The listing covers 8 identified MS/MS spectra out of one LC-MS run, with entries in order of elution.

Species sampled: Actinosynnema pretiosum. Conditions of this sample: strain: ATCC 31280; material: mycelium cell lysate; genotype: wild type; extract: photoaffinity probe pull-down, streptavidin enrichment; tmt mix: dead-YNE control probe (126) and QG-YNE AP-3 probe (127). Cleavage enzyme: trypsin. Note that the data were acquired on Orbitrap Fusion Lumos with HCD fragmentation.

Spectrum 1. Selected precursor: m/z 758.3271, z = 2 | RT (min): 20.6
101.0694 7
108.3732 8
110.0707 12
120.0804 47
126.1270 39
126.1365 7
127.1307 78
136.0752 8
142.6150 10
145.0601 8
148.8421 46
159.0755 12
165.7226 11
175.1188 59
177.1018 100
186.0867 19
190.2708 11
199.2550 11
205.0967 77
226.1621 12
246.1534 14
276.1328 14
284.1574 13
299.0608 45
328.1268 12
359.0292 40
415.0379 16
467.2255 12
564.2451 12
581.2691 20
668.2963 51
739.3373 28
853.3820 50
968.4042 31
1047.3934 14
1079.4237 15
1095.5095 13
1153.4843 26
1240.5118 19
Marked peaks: {"175.1188": "y1 +R", "467.2255": "y3 +YE", "581.2691": "y4 +N", "668.2963": "y5 +S", "739.3373": "y6 +A", "853.3820": "y7 +N", "968.4042": "y8 +D", "1153.4843": "y10 +GQ", "1240.5118": "y11 +S", "205.0967": "b2 +GF", "276.1328": "b3 +A", "564.2451": "y4-NH3", "1079.4237": "y9-NH3", "177.1018": "a2", "145.0601": "internal SG", "159.0755": "internal AS", "186.0867": "internal GQ", "101.0694": "immonium Q", "120.0804": "immonium F", "136.0752": "immonium Y"}
Candidates, best first:
* GFASGQDNASNYER	confident

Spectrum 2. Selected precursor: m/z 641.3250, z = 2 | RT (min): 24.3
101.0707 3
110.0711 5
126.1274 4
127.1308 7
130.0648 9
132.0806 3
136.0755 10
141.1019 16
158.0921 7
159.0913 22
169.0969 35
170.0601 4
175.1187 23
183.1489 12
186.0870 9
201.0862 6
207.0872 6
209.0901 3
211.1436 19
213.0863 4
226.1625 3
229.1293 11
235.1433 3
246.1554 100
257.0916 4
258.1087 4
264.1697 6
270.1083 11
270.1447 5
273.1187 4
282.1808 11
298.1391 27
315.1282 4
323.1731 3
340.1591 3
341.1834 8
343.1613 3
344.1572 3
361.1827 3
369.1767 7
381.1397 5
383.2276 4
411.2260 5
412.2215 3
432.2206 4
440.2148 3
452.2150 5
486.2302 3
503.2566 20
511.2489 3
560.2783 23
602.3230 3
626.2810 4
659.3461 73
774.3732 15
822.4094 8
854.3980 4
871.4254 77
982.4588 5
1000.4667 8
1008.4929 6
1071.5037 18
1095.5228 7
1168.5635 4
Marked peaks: {"175.1187": "y1 +R", "246.1554": "y2 +A", "361.1827": "y3 +D", "432.2206": "y4 +A", "503.2566": "y5 +A", "602.3230": "y6 +V", "659.3461": "y7 +G", "774.3732": "y8 +D", "871.4254": "y9 +P", "1000.4667": "y10 +E", "1071.5037": "y11 +A", "1168.5635": "y12 +P", "211.1436": "b2 +LP", "282.1808": "b3 +A", "411.2260": "b4 +E", "158.0921": "y1-NH3", "229.1293": "y2-NH3", "344.1572": "y3-NH3", "486.2302": "y5-NH3", "854.3980": "y9-NH3", "982.4588": "y10-H2O", "264.1697": "b3-H2O", "183.1489": "a2", "383.2276": "a4", "141.1019": "internal PA-CO", "169.0969": "internal PA", "201.0862": "internal AE", "213.0863": "internal PD", "258.1087": "internal AAD", "270.1083": "internal PDG", "298.1391": "internal PAE", "343.1613": "internal DGVA", "369.1767": "internal PDGV", "440.2148": "internal PDGVA", "511.2489": "internal PDGVAA"}
Candidates, best first:
* LPAEPDGVAADAR	confident

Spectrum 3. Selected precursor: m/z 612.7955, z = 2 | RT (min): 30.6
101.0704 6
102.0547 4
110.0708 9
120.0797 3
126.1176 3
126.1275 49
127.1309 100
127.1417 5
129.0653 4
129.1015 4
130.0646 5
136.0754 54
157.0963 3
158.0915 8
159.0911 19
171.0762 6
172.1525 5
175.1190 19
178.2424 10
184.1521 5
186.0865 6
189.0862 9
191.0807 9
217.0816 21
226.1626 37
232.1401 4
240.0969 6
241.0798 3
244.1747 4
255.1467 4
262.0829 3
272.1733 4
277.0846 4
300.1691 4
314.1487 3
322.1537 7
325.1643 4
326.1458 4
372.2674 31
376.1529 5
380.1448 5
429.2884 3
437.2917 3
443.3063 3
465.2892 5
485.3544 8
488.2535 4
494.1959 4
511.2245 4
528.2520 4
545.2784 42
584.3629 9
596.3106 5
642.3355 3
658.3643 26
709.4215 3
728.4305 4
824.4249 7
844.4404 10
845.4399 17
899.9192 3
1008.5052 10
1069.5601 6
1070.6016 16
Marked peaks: {"175.1190": "y1 +R", "232.1401": "y2 +G", "488.2535": "y4 +QQ", "545.2784": "y5 +G", "658.3643": "y6 +L", "844.4404": "y7 +W", "217.0816": "b2 +TD", "380.1448": "b3 +Y", "158.0915": "y1-NH3", "528.2520": "y5-NH3", "189.0862": "a2", "101.0704": "immonium Q", "136.0754": "immonium Y", "159.0911": "immonium W", "845.4399": "y7 M+1"}
Candidates, best first:
* TDYWLGQQGR with an M+1 precursor	confident

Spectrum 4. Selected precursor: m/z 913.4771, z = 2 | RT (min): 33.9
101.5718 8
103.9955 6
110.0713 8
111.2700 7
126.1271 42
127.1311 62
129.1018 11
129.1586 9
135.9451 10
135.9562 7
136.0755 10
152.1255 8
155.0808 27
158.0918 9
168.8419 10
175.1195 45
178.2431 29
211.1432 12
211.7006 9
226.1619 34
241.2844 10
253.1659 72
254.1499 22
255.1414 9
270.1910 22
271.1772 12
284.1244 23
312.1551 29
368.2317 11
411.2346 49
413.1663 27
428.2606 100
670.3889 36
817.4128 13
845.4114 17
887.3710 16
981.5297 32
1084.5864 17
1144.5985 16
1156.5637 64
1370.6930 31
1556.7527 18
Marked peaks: {"175.1195": "y1 +R", "428.2606": "y4 +PGV", "670.3889": "y6 +LE", "981.5297": "y9 +PVD", "1144.5985": "y10 +Y", "1556.7527": "y14", "270.1910": "b2 +LR", "845.4114": "b7", "1156.5637": "b10 +PVD", "158.0918": "y1-NH3", "411.2346": "y4-NH3", "253.1659": "b2-NH3", "817.4128": "b15-H2O++", "155.0808": "internal PG", "254.1499": "internal PGV", "284.1244": "internal PGE", "312.1551": "internal PVD", "413.1663": "internal PGEE", "136.0755": "immonium Y"}
Candidates, best first:
* LRPGEEYPVDLEPGVR	probable

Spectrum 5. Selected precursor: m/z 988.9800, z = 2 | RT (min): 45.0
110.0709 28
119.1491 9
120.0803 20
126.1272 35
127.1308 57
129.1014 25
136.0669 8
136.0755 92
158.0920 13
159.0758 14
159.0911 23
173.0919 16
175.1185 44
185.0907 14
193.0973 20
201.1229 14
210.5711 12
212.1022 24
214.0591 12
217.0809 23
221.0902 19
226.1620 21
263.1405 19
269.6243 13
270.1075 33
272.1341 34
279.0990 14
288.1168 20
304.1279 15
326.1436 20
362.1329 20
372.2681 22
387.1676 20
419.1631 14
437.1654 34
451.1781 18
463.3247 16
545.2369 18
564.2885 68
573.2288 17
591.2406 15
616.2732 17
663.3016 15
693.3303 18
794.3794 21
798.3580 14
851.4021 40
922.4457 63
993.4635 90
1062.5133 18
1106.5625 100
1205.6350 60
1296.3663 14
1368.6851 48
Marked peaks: {"175.1185": "y1 +R", "564.2885": "y5", "693.3303": "y6 +E", "794.3794": "y7 +T", "851.4021": "y8 +G", "922.4457": "y9 +A", "993.4635": "y10 +A", "1106.5625": "y11 +L", "1205.6350": "y12 +V", "1368.6851": "y13 +Y", "159.0758": "b2 +TG", "437.1654": "b4 +YD", "158.0920": "y1-NH3", "272.1341": "y2-NH3", "304.1279": "b3-H2O", "419.1631": "b4-H2O", "591.2406": "b6-H2O", "173.0919": "internal TA", "193.0973": "internal GY-CO", "217.0809": "internal DT", "221.0902": "internal GY", "263.1405": "internal YV", "270.1075": "internal DTA-H2O", "279.0990": "internal YD", "288.1168": "internal DTA", "120.0803": "immonium F", "136.0755": "immonium Y"}
Candidates, best first:
* TGYDTAYVLAAGTEGFANR	probable

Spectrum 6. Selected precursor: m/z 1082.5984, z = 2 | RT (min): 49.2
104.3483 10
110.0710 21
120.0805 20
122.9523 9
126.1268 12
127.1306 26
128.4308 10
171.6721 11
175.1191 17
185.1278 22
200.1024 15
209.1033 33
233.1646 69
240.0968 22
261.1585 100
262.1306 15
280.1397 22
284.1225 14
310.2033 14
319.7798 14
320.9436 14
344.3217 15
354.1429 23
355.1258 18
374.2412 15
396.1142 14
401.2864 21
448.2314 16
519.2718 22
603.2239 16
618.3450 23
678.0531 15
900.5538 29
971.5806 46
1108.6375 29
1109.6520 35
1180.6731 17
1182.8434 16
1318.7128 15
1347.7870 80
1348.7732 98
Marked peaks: {"175.1191": "y1 +R", "401.2864": "y3 +LL", "900.5538": "y8", "971.5806": "y9 +A", "1108.6375": "y10 +H", "1347.7870": "y13 +PAA", "261.1585": "b2 +IF", "374.2412": "b3 +L", "233.1646": "a2", "185.1278": "internal LA", "200.1024": "internal AQ", "209.1033": "internal AH", "280.1397": "internal AAH", "284.1225": "internal DPA", "448.2314": "internal PAAHA", "110.0710": "immonium H", "120.0805": "immonium F"}
Candidates, best first:
* IFLAQQDPAAHAAVISELLR with an M+1 precursor	probable

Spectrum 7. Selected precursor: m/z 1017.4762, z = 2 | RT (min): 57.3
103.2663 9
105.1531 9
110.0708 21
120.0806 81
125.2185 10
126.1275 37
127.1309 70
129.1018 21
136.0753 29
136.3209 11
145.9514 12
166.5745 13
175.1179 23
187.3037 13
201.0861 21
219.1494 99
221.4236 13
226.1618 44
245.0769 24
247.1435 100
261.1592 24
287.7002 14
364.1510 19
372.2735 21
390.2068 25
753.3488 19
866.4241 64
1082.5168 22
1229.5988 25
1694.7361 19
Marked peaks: {"175.1179": "y1 +R", "390.2068": "y4 +SAG", "753.3488": "y7 +FSE", "866.4241": "y8 +L", "1082.5168": "y10 +TD", "247.1435": "b2 +VF", "219.1494": "a2", "201.0861": "internal AE", "245.0769": "internal ED", "261.1592": "internal FL", "364.1510": "internal FTD", "120.0806": "immonium F"}
Candidates, best first:
* VFLAEDEFTDLFSESAGR with an M+1 precursor	probable

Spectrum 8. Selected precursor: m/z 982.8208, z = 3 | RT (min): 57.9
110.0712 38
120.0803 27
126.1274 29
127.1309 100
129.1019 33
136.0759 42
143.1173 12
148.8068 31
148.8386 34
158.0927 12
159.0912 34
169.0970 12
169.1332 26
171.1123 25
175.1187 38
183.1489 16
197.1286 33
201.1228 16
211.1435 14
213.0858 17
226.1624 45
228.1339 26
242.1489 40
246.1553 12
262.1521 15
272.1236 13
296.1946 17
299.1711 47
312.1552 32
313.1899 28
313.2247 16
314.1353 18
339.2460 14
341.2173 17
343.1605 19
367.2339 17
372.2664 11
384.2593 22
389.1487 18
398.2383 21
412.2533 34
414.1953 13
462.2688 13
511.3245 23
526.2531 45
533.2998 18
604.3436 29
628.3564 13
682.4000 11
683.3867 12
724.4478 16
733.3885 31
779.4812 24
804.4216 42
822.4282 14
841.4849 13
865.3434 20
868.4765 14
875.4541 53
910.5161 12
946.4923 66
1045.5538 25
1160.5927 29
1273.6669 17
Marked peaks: {"175.1187": "y1 +R", "262.1521": "y2 +S", "462.2688": "y4 +VT", "533.2998": "y5 +A", "604.3436": "y6 +A", "733.3885": "y7 +E", "804.4216": "y8 +A", "875.4541": "y9 +A", "946.4923": "y10 +A", "1045.5538": "y11 +V", "1160.5927": "y12 +D", "1273.6669": "y13 +L", "171.1123": "b2 +LG", "242.1489": "b3 +A", "341.2173": "b4 +V", "412.2533": "b5 +A", "511.3245": "b6 +V", "158.0927": "y1-NH3", "143.1173": "a2", "313.2247": "a4", "384.2593": "a5", "228.1339": "internal GAV", "272.1236": "internal AAE", "296.1946": "internal VPV", "299.1711": "internal GAVA", "312.1552": "internal PVD", "314.1353": "internal PDT", "343.1605": "internal AAAE", "367.2339": "internal VAVP", "389.1487": "internal C(+57.02)LD", "526.2531": "internal PVDVD", "136.0759": "immonium Y"}
Candidates, best first:
* LGAVAVPVDVDPDTYC(+57.02)LDVAAAEAAVTSR with an M+1 precursor	confident